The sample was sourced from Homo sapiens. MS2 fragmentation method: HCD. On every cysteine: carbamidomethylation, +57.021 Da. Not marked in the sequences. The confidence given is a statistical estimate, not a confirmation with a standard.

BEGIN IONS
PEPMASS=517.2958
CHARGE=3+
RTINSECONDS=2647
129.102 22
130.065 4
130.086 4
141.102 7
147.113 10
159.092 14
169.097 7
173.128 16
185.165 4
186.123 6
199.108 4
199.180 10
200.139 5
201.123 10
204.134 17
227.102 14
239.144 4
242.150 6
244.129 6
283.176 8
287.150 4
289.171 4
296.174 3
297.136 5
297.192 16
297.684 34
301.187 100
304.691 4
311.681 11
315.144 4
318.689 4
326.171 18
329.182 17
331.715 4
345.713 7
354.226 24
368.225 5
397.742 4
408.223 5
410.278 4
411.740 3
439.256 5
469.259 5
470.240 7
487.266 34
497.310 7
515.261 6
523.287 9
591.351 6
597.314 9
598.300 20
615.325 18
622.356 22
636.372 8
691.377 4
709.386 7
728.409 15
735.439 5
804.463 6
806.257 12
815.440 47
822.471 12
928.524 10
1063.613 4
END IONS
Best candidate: PAKPEVLSIQWPGK (very strong, 99%)
Mods: none; Mass error: -0.5 ppm; Intensity explained: 76%; Cleavages seen: 11 of 13; Measured neutral mass: 1548.866 Da
Peak annotations:
y1-H2O	129.10
y1-NH3	130.09
a2	141.10
y1	147.11
imm. W	159.09
b2	169.10
internal LS-CO	173.13
y2-H2O	186.12
internal PE-CO	199.11
internal AK	200.14
internal LS	201.12
y2	204.13
internal PE	227.10
internal IQ	242.15
y3-H2O	283.18
internal QW-CO	287.15
b3	297.19
y3	301.19
b6++	311.68
internal QW	315.14
internal PEV	326.17
internal SIQ	329.18
b7++	368.23
y7++	408.22
b8++	411.74
internal PEVL	439.26
y4-H2O	469.26
y4-NH3	470.24
y4	487.27
internal SIQW	515.26
b5	523.29
y5-NH3	598.30
y5	615.33
b6	622.36
y6	728.41
b7	735.44
b8-H2O	804.46
y7	815.44
b8	822.47
y8	928.52
b10	1063.61